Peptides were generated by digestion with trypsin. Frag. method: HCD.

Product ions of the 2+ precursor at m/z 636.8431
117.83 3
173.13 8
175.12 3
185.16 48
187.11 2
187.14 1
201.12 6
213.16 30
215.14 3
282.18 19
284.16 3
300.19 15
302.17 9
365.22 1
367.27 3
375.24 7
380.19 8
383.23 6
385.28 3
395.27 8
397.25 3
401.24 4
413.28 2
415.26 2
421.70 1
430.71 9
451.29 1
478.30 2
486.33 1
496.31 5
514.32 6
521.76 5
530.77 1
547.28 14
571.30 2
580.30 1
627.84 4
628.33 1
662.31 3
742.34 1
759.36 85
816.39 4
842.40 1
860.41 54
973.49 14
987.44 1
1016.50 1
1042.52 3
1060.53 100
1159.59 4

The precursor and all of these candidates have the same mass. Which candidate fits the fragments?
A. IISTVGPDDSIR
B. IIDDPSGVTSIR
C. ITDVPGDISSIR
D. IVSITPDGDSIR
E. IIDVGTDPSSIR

D.

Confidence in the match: 0.99
Fragment ions: internal-SI-CO 173.13; y1 175.12; a2 185.16; internal-VS 187.11; internal-IT-CO 187.14; internal-SI 201.12; b2 213.16; internal-IT 215.14; b3-H2O 282.18; internal-SIT-H2O 284.16; b3 300.19; internal-SIT 302.17; y3 375.24; y7²⁺ 380.19; a4 385.28; b4-H2O 395.27; internal-VSIT 401.24; b4 413.28; y8-H2O²⁺ 421.70; y8²⁺ 430.71; a5 486.33; b5-H2O 496.31; b5 514.32; y10-H2O²⁺ 521.76; y10²⁺ 530.77; y5 547.28; y11-H2O²⁺ 571.30; y11²⁺ 580.30; parent-H2O²⁺ 627.84; parent-NH3²⁺ 628.33; y6 662.31; y7-NH3 742.34; y7 759.36; y8-H2O 842.40; y8 860.41; y9 973.49; y10-H2O 1042.52; y10 1060.53; y11 1159.59